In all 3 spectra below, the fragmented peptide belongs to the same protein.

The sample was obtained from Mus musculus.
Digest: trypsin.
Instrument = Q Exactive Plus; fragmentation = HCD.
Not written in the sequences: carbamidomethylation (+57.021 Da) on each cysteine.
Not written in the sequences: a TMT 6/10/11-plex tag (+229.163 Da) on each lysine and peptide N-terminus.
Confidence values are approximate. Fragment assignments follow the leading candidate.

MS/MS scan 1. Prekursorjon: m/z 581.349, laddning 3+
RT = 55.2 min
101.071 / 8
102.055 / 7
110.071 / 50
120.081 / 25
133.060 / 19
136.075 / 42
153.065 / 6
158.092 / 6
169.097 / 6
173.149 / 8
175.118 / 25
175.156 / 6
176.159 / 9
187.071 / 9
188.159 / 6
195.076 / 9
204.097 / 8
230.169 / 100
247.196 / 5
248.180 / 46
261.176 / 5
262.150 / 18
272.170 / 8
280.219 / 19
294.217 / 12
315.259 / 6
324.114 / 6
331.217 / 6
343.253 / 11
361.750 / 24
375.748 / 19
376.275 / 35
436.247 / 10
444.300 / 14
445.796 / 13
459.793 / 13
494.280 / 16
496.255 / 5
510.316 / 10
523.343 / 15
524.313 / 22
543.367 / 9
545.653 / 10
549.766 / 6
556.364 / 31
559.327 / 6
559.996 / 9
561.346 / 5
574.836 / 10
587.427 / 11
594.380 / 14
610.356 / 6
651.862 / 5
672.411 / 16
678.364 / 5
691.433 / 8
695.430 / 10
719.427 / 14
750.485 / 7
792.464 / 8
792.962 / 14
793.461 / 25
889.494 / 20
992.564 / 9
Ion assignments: y(1) +K = 376.28; y(2) +F = 523.34; y(3) +A = 594.38; y(4) +T = 695.43; y(7) +PAE = 992.56; b(1) +K = 587.43; b(1)^2 = 294.22; b(2) +Y = 750.49; b(2)^2 = 375.75; b(4)^2 +PA = 459.79; b(5)^2 +E = 524.31; b(6)^2 +T = 574.84; b(7)^2 +A = 610.36; E immonium = 102.06; F immonium = 120.08; Y immonium = 136.08; intact tag = 230.17
Leading candidate: KYPAETAFK (prob. 0.99)

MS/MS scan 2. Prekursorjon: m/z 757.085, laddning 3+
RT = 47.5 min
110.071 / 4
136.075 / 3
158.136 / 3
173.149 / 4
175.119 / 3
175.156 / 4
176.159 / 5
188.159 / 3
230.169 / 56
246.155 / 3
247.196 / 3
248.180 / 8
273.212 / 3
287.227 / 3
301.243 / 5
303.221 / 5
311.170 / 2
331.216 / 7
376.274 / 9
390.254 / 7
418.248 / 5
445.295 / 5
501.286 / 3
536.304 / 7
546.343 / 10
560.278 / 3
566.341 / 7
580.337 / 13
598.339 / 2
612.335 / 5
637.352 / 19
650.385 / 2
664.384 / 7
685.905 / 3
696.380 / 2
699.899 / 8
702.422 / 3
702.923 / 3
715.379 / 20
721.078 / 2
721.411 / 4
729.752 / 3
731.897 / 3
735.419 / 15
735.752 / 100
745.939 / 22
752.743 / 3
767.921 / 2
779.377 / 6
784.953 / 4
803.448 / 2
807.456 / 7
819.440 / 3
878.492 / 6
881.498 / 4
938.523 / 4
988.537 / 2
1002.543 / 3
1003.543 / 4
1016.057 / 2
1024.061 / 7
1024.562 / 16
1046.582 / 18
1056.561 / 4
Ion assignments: y(1) +K = 376.27; y(2) +C = 536.30; y(3) +T = 637.35; y(5) +AV = 807.46; y(6) +A = 878.49; y(8) +PA = 1046.58; y(9)^2 +K = 702.42; y(10)^2 +S = 745.94; y(11)^2 +D = 803.45; b(1) +T = 331.22; b(2) +S = 418.25; b(5) +M(ox)VD = 779.38; b(7)^2 +SK = 612.34; b(9)^2 +PA = 696.38; b(10)^2 +A = 731.90; b(3)-CH4SO = 501.29; b(5)-CH4SO = 715.38; a(1) = 303.22; a(2) = 390.25; prec-CH4SO^3 = 735.75; int PAAA = 311.17; intact tag = 230.17; y(9)^2 iso1 = 702.92
Leading candidate: TSM(ox)VDSKPAAAVTCK (prob. 0.99)

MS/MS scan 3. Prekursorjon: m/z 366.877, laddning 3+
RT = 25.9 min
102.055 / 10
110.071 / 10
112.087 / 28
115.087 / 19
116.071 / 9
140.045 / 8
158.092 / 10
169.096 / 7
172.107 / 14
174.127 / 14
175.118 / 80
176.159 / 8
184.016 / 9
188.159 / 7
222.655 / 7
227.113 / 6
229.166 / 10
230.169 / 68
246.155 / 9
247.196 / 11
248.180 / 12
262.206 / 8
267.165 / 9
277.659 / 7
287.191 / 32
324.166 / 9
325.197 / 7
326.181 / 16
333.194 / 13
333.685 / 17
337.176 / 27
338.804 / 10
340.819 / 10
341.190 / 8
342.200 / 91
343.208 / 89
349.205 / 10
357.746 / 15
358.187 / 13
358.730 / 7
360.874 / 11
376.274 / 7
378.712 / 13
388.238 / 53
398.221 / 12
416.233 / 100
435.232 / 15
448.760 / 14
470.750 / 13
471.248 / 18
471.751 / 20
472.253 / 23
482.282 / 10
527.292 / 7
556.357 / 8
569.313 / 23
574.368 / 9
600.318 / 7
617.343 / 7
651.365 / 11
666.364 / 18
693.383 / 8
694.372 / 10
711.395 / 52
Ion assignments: y(1) +R = 175.12; y(2) +A = 246.16; y(3) +P = 343.21; y(3)^2 = 172.11; y(6)^2 +PSR = 342.20; b(1) +G = 287.19; b(2) +E = 416.23; b(4) +PS = 600.32; b(5)^2 +R = 378.71; y(1)-NH3 = 158.09; y(3)-H2O = 325.20; y(3)-NH3 = 326.18; y(4)-NH3 = 482.28; y(5)-NH3 = 569.31; y(6)-NH3 = 666.36; y(6)-H2O^2 = 333.19; y(6)-NH3^2 = 333.69; b(2)-H2O = 398.22; a(2) = 388.24; prec-H2O^3 = 360.87; int PA = 169.10; int PSR = 341.19; E immonium = 102.06; R-NH3 immonium = 112.09; intact tag = 230.17
Leading candidate: GEPSRPAR (prob. 0.99)

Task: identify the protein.
Biorientation of chromosomes in cell division protein 1-like 1 (Bod1l, E9Q6J5).